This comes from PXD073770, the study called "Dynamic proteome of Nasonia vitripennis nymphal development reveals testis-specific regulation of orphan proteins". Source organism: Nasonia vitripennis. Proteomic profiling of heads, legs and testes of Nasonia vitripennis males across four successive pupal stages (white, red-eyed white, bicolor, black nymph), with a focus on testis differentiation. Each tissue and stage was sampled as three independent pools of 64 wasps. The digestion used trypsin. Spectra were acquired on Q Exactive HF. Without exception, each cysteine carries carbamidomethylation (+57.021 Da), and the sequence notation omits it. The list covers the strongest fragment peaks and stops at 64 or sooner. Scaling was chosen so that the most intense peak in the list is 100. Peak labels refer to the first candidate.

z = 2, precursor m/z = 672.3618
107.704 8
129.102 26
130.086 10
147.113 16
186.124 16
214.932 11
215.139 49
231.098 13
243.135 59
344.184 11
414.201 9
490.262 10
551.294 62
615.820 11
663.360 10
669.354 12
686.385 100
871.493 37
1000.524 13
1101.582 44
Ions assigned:
* 147.11 = y1 +K
* 490.26 = y4 +TNQ
* 686.39 = y6 +PV
* 871.49 = y8 +GK
* 1000.52 = y9 +E
* 1101.58 = y10 +T
* 551.29 = y10^2+
* 615.82 = y11^2+ +E
* 243.14 = b2 +IE
* 344.18 = b3 +T
* 129.10 = y1-18
* 130.09 = y1-17
* 669.35 = y6-17
* 215.14 = a2
* 663.36 = parent-18^2+
* 186.12 = internal GK
* 231.10 = internal ET
Hits:
* IETEGKPVTNQK, probability 99%
PTMs: none | Molecular formula: C57H98N16O21 | Matched intensity: 95% | Bonds covered: 7 of 11 | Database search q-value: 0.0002 | Source protein: Bleomycin hydrolase (100117484, A0A7M7H9Q7) | Observed mass: 1342.709 Da | Order taken from the database: G5-K6, P7-V8, T9-Q11